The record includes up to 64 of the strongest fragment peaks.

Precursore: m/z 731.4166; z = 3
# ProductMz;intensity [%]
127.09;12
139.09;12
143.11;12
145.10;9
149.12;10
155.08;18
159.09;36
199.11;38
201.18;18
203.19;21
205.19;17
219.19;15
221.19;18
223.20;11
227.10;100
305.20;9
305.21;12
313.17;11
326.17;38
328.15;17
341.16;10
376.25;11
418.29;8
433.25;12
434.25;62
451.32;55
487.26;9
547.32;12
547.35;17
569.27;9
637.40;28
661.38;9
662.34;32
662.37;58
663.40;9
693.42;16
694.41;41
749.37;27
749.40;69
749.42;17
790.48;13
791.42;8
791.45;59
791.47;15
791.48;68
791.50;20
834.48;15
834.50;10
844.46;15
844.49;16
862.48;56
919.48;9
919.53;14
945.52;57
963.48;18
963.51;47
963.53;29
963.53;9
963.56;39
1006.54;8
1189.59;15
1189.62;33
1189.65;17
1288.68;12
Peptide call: [+304.2054]-ELDSITPEVLPGWK[+304.2054]
Estimated confidence: almost certain
PTMs: an iTRAQ 8-plex tag on the N-terminus and an iTRAQ 8-plex tag on K14
Chemical formula: C87[13C]14H162N22[15N]2O29
Error: -3.2 ppm
Peak annotations:
ion	m/z
imm(W)	159.09
int(PEV)	326.17
int(PGW)	341.16
b(1)	434.25
y(1)	451.32
b(2)	547.35
y(2)	637.40
b(3)	662.37
y(3)	694.41
b(4)	749.40
y(4)	791.47
b(5)-H2O	844.46
b(5)	862.48
b(6)-H2O	945.52
b(6)	963.53
b(8)	1189.62
b(9)	1288.68

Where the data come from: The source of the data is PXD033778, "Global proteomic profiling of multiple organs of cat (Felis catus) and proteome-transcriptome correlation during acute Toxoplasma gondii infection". The sample was sourced from Felis catus. Conditions of this sample: time: 7 days post-infection. Digestion: trypsin. Which instrument? TripleTOF 5600.